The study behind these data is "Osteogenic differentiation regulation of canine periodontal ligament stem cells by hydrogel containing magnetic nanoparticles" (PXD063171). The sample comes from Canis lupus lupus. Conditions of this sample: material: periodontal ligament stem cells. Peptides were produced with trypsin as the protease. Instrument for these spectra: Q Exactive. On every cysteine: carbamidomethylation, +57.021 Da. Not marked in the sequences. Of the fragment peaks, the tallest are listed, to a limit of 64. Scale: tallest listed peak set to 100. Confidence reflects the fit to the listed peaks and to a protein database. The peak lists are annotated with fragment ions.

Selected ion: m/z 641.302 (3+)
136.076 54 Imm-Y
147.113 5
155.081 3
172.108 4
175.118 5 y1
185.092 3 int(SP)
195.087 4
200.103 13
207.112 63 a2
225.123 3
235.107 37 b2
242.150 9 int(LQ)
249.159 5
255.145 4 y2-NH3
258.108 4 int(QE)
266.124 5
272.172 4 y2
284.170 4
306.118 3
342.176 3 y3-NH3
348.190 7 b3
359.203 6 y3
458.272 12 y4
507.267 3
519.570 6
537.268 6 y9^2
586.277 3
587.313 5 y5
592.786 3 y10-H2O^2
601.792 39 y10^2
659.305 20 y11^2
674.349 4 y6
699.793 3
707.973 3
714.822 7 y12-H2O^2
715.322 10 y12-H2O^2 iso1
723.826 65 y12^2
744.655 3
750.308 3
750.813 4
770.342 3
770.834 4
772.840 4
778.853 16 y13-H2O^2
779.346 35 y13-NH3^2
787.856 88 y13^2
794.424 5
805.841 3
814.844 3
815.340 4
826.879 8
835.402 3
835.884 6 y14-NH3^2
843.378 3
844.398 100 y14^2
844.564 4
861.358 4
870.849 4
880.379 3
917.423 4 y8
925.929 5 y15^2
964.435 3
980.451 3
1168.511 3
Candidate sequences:
  AYLQEDERENSEVSPR	99%
Elemental formula: C79H124N24O32 | Calculated monoisotopic mass: 1920.8813 Da | Matched intensity: 82% | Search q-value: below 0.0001 | Neutral mass: 1920.884 Da | Stretches of unproven order: E9-N10